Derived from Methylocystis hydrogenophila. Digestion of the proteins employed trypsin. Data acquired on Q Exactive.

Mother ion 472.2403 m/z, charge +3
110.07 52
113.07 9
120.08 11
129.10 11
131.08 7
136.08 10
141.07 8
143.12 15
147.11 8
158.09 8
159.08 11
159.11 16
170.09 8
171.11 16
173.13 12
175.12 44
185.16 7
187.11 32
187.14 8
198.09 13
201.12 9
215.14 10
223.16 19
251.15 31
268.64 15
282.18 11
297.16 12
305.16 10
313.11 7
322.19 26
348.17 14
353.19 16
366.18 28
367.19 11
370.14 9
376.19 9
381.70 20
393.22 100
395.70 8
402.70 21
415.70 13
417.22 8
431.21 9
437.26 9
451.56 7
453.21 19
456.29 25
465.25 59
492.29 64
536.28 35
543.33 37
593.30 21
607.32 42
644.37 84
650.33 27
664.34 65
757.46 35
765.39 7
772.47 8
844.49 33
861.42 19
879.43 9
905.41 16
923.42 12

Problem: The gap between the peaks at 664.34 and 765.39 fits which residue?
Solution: For a gap of 101.05, the match is threonine (T), with residue mass 101.05.

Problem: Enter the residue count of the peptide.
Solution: A total of 14 residues.

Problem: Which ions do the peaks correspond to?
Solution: y1 +R at 175.12 | y2 +F at 322.19 | y3 +A at 393.22 | y4 +V at 492.29 | y5 +D at 607.32 | y6 +G at 664.34 | y7 +T at 765.39 | y9 +GG at 879.43 | b2 +HL at 251.15 | b3 +D at 366.18 | b4 +V at 465.25 | b5 +A at 536.28 | b5^2 at 268.64 | b6 +G at 593.30 | b6^2 at 297.16 | b7 +G at 650.33 | b8^2 +T at 376.19 | b10 +GD at 923.42 | y1-17 at 158.09 | y2-17 at 305.16 | y8-18^2 at 402.70 | y9-18 at 861.42 | y9-18^2 at 431.21 | b3-18 at 348.17 | b8-18^2 at 367.19 | b9-18^2 at 395.70 | b10-18 at 905.41 | b10-18^2 at 453.21 | a2 at 223.16 | internal GT-28 at 131.08 | internal GT-18 at 141.07 | internal VA-28 at 143.12 | internal GT at 159.08 | internal VA at 171.11 | imm. H at 110.07 | imm. F at 120.08

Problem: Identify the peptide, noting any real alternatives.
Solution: HLDVAGGTGDVAFR [confident]
Likely co-fragmented peptide: VSLTSPIAR [z=2] - b2 at 187.11 | y4 at 456.29 | y5 at 543.33 | y6 at 644.37 | y7 at 757.46 | y8 at 844.49